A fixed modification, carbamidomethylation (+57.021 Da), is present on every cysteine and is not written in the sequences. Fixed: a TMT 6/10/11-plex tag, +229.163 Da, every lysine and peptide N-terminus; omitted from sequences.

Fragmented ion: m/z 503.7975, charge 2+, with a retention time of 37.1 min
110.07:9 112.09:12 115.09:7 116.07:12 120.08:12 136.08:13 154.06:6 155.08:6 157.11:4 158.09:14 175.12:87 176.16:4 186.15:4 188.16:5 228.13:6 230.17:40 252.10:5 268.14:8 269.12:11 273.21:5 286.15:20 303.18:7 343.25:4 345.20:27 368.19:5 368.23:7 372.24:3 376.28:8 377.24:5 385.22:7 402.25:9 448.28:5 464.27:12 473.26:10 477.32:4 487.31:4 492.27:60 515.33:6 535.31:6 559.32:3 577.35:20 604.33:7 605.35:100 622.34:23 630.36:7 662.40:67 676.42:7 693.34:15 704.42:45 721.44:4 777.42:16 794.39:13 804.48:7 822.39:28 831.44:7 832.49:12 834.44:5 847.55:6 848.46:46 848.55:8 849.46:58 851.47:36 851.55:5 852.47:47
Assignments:
175.12	y1
559.32	y5
630.36	y6
377.24	b1
448.28	b2
535.31	b3
622.34	b4
157.11	y1-H2O
158.09	y1-NH3
368.23	y3-NH3
228.13	y4-NH3(2+)
604.33	b4-H2O
112.09	Imm-R-NH3
120.08	Imm-F
230.17	whole tag
First choice: FASSPLR
Certainty: 98%
Competing matches: none close
Mods: only the fixed ones
Theoretical neutral mass: 1005.5810 Da
Intensity explained: 22%
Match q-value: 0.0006
Protein match: Protein transport protein Sec31A (Sec31a, Q3UPL0)
Location: 248-254
Taxon: Mus musculus
Order not shown by the fragments: P5-L6

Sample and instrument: This sample is of Mus musculus origin. Sample details: strain: C57BL/6N; sex: male and female mixed in TMT set. The proteins were cleaved with trypsin. Instrument: Orbitrap Exploris 240, HCD.